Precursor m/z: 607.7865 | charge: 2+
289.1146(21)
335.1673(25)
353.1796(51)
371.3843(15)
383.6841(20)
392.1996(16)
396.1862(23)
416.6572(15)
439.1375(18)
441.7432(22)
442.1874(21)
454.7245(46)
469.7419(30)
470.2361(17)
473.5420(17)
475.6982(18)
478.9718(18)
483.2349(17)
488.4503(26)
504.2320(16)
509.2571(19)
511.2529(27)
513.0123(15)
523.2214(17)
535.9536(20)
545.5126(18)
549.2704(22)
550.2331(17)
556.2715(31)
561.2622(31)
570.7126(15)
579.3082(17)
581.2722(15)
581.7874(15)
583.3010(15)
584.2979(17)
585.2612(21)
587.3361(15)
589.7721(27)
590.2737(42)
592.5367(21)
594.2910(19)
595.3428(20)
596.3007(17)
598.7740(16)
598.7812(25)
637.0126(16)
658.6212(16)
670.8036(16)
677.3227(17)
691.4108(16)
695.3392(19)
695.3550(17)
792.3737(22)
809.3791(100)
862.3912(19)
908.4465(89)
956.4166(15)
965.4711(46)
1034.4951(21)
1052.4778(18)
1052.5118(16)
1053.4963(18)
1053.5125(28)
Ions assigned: 289.1146 is y(4)-H2O; 335.1673 is b(4)-H2O; 353.1796 is b(4); 556.2715 is internal PSGTNV; 594.2910 is b(7); 598.7812 is precursor-H2O^2; 677.3227 is b(8)-H2O; 695.3392 is b(8); 809.3791 is b(9); 862.3912 is y(10); 908.4465 is b(10); 965.4711 is b(11); 1034.4951 is b(12)-H2O; 1052.5118 is b(12)
Best hit: PGPTPSGTNVGSSG
Assignment confidence: 99%
Elemental formula: C49H79N15O21
Theoretical neutral mass: 1213.5575 Da
Matched intensity: 33%
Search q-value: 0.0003
Protein: Protein transport protein Sec61 subunit beta (Sec61b, Q9CQS8)
Location: 2-15
Observed mass: 1213.558 Da

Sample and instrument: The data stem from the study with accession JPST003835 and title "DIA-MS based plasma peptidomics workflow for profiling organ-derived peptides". Source organism: Mus musculus. Conditions of this sample: material: pancreas; extract: endogenous peptide extract. Peptides analyzed as is, no protease digest. The mass spectrometer was timsTOF HT.